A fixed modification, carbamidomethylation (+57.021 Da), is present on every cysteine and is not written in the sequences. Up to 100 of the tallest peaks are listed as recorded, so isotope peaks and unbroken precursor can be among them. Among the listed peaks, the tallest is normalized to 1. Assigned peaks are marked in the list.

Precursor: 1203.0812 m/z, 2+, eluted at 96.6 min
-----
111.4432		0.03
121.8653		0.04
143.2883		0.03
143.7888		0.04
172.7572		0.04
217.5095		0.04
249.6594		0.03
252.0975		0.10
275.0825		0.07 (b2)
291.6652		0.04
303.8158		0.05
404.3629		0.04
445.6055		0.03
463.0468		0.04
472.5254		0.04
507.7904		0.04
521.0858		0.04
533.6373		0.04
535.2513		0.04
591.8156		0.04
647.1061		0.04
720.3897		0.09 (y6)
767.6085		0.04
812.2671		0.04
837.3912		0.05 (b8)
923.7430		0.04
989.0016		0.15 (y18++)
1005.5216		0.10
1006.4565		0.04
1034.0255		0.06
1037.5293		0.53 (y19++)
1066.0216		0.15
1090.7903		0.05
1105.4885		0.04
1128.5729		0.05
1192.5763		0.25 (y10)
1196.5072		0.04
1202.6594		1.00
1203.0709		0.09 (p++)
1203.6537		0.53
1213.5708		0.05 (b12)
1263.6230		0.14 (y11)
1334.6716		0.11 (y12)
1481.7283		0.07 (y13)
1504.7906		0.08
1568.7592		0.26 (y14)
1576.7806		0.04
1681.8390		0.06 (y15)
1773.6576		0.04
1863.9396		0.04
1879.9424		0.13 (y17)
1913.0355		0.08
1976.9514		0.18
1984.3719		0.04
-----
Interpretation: NCGPPPTLSFAAPM(+15.99)DITLTETR, probability 0.99
Theoretical neutral mass: 2404.1403 Da
Mass error: +3.1 ppm
Protein: C4b-binding protein alpha chain (C4BPA, P04003)
Protein positions: 49-70
Taxon: Homo sapiens
Neutral mass: 2404.148 Da
Order taken from the database: N1-C2, P6-T7, P13-I16, T17-R22

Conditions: Source species: Homo sapiens. The method of fragmentation was HCD.